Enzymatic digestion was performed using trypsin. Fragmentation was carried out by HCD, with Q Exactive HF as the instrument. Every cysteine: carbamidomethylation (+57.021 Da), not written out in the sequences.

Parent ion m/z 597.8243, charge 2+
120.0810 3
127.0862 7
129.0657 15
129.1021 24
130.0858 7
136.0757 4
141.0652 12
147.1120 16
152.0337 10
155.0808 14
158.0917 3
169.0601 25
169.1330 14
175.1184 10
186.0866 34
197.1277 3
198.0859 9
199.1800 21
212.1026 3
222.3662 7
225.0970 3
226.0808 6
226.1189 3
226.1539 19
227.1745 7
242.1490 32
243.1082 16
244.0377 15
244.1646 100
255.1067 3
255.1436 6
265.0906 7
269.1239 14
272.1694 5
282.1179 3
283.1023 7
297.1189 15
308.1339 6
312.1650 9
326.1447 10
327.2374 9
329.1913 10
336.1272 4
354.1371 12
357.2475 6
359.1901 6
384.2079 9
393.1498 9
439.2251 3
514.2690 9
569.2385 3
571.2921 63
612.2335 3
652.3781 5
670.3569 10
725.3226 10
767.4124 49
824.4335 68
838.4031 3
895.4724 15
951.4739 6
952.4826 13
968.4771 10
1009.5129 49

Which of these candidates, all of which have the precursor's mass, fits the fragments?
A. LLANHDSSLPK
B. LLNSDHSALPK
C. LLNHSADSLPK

Selected: B, LLNSDHSALPK. b and y ions matched in the spectrum: 7 for A, 10 for B and 8 for C.

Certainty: 0.99
Annotated peaks: 147.1120 = y1, 244.1646 = y2, 357.2475 = y3, 652.3781 = y6, 767.4124 = y7, 384.2079 = y7(2+), 968.4771 = y9, 227.1745 = b2, 838.4031 = b8, 951.4739 = b9, 129.1021 = y1-H2O, 130.0858 = y1-NH3, 226.1539 = y2-H2O, 199.1800 = a2